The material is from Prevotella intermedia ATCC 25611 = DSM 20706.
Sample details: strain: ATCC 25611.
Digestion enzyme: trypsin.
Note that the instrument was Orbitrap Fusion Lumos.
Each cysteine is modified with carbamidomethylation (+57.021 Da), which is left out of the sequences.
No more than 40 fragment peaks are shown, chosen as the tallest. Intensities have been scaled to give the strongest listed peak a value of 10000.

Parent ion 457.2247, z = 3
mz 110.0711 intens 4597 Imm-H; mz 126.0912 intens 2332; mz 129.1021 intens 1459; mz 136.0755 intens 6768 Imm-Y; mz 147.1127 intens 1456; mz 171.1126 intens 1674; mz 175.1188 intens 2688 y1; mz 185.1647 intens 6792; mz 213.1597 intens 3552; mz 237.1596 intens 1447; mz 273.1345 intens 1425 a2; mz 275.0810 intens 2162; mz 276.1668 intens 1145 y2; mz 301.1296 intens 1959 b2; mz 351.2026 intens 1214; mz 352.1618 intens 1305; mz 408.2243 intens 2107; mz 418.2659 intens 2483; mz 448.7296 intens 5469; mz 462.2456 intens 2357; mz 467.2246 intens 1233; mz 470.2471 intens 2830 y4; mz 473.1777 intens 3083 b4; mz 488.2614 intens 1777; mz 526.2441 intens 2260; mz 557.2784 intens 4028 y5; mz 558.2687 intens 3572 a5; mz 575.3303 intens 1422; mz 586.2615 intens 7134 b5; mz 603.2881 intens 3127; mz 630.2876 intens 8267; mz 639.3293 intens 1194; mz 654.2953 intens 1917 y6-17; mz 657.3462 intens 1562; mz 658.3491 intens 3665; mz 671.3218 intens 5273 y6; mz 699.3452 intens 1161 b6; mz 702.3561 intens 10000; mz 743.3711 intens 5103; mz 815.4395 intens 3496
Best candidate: HYDGLLNSGHTR
Probability correct: 99%
Mods: none
Elemental formula: C58H88N20O19
Precursor mass error: -0.9 ppm
Intensity explained: 38%
Bond coverage: 8 of 11
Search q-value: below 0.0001
Protein's organism: Prevotella intermedia
Neutral mass: 1368.652 Da
Order not shown by the fragments: H1-Y2, D3-G4, G9-H10
Probably co-isolated: VLVDHFGK [z=2] - y1 147.1127, b2 213.1597, y3 351.2026, y4 488.2614, y5 603.2881, y6 702.3561, y7 815.4395